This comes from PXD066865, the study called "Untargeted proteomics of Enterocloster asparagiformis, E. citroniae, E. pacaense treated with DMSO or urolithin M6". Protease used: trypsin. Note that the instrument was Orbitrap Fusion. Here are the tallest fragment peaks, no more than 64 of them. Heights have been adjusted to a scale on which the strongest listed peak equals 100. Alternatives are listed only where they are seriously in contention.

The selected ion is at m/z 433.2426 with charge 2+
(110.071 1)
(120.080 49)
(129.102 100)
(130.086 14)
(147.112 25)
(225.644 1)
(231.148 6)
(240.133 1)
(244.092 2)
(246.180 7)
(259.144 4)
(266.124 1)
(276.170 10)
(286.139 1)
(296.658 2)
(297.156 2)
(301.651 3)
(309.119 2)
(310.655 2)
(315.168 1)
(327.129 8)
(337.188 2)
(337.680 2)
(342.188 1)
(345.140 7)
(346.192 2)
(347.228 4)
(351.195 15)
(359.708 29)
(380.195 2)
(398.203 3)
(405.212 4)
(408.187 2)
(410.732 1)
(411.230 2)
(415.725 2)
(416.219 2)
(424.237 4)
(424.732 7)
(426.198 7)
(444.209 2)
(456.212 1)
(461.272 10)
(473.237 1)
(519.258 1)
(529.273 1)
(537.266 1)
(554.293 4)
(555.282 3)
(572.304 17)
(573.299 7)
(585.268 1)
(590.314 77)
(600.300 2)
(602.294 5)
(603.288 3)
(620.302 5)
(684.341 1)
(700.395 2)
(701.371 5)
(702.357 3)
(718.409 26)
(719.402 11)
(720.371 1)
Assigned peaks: y1 +K = 147.112 | y2 +V = 246.180 | y3 +T = 347.228 | y4 +N = 461.272 | y5 +E = 590.314 | y6 +K = 718.409 | y6^2+ = 359.708 | b2 +FK = 276.170 | b3 +E = 405.212 | b4 +N = 519.258 | b5 +T = 620.302 | b5^2+ = 310.655 | y1-18 = 129.102 | y1-17 = 130.086 | y5-18 = 572.304 | y6-18 = 700.395 | y6-17^2+ = 351.195 | b2-17 = 259.144 | b5-18 = 602.294 | b5-18^2+ = 301.651 | precursor-18^2+ = 424.237 | precursor-17^2+ = 424.732 | EN internal = 244.092 | NTV-18 internal = 297.156 | NTV internal = 315.168 | ENT-18 internal = 327.129 | ENT internal = 345.140 | ENTV internal = 444.209 | KENT internal = 473.237 | immonium F = 120.080
Call: FKENTVK, probability 0.99
Formula: C39H64N10O12; Theoretical neutral mass: 864.4705 Da; Cleavages seen: 6 of 6; Observed mass: 864.471 Da; Residues whose order the peaks leave open: none